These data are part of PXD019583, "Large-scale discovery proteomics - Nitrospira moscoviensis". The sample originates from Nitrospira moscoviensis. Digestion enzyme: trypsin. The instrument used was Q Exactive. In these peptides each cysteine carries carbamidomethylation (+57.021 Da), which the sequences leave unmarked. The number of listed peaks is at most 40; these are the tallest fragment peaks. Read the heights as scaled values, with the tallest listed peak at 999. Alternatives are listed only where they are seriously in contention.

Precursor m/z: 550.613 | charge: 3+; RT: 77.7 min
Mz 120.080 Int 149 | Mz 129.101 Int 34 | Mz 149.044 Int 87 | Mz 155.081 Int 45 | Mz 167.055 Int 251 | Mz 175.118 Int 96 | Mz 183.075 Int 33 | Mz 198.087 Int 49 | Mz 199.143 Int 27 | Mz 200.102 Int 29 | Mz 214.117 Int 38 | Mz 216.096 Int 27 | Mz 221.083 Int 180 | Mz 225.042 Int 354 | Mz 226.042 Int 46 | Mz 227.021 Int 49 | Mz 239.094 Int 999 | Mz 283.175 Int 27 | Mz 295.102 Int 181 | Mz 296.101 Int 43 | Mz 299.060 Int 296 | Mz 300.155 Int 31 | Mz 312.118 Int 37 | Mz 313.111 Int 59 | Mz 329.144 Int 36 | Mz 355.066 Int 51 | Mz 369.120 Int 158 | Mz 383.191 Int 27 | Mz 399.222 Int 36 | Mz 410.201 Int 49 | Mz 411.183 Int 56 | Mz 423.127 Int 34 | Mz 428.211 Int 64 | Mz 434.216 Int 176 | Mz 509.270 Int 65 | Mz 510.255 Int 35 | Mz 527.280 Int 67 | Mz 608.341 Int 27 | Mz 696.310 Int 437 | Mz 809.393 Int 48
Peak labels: imm(F) = 120.080 | y1 = 175.118 | b2-NH3 = 183.075 | b2 = 200.102 | AEV internal = 300.155 | b3-NH3 = 312.118 | b3 = 329.144 | AEVV internal = 399.222 | b4-H2O = 410.201 | b4-NH3 = 411.183 | b4 = 428.211 | y3 = 434.216 | b5-H2O = 509.270 | b5-NH3 = 510.255 | b5 = 527.280 | b6-H2O = 608.341 | y5 = 696.310 | y6 = 809.393
Ranked matches:
1) QAEVVVNTIFDCVR	secure
Elemental formula: C71H116N20O23S; Matched intensity: 32%; Backbone bonds with an ion: 8 of 13; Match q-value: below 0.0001; Neutral mass: 1648.817 Da; Order taken from the database: Q1-A2, V6-T8, F10-D11, C12-V13